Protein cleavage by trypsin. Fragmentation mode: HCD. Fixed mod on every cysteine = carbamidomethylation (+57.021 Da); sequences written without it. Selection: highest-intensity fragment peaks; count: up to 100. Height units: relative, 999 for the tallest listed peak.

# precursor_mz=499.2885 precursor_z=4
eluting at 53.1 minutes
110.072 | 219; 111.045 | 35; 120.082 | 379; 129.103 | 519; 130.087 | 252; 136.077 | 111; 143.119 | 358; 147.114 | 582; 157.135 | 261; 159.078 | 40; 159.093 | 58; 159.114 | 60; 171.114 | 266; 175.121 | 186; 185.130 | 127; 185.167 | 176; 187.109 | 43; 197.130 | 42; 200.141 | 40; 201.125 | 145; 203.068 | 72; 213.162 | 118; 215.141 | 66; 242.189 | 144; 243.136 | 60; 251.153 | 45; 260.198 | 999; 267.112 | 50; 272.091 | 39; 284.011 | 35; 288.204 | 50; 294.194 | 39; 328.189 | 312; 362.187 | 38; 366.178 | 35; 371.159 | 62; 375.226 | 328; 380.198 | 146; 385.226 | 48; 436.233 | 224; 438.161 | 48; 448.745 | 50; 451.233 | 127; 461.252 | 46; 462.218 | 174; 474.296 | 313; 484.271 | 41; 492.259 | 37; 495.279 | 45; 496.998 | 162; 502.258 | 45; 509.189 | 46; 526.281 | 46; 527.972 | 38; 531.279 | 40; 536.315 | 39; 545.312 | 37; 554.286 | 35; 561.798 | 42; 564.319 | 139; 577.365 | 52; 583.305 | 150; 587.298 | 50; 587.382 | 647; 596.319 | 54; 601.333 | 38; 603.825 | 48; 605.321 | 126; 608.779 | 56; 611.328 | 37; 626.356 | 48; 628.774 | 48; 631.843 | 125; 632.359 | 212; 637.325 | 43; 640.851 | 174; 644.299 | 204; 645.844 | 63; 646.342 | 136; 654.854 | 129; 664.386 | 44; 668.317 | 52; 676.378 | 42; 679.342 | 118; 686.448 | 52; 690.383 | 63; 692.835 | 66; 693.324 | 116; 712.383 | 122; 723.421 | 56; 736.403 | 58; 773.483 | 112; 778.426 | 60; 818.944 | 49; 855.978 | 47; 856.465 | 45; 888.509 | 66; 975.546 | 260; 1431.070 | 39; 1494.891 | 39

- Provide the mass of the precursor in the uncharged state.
  1993.125 Da, i.e. (m/z − 1.00728) × 4.

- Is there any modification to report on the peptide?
  Negative.

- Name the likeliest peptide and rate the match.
  VAIEHLDKISDSVLVDIK
Confidence: 0.99

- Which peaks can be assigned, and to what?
  - 260.198: y2
- 587.382: y5
- 147.114: y1
- 129.103: y1-18
- 143.119: a2
- 375.226: y3
- 474.296: y4
- 328.189: int(LVD)
- 171.114: b2
- 157.135: int(AI-28)
- 975.546: y9
- 130.087: y1-17
- 110.072: immonium H
- 632.359: y17^3
- 185.167: int(VL-28)
- 380.198: int(IEH)
- 201.125: int(IS)
- 242.189: y2-18
- 646.342: b12-17^2
- 654.854: b12^2
- 451.233: int(AIEH)
- 185.130: int(AI)
- 213.162: int(VL)
- 773.483: y7
- 203.068: int(SD)
- 888.509: y8
- 215.141: int(IE-28)
- 645.844: b12-18^2
- 159.114: int(SV-28)
- 243.136: int(IE)
- 686.448: y6
- 267.112: int(EH)
- 855.978: y15^2
- 251.153: int(HL)
- 187.109: int(SV)
- 294.194: y5^2
- 527.972: y14^3
- 362.187: int(IEH-18)
- 611.328: b11^2
- 366.178: int(HLD)

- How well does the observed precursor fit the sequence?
  Calculated m/z: 499.2847; error: +7.7 ppm.

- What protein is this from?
  T-complex protein 1 subunit epsilon (CCT5, P48643), residues 143 to 160.

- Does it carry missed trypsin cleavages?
  Number missed: 1, directly after K8.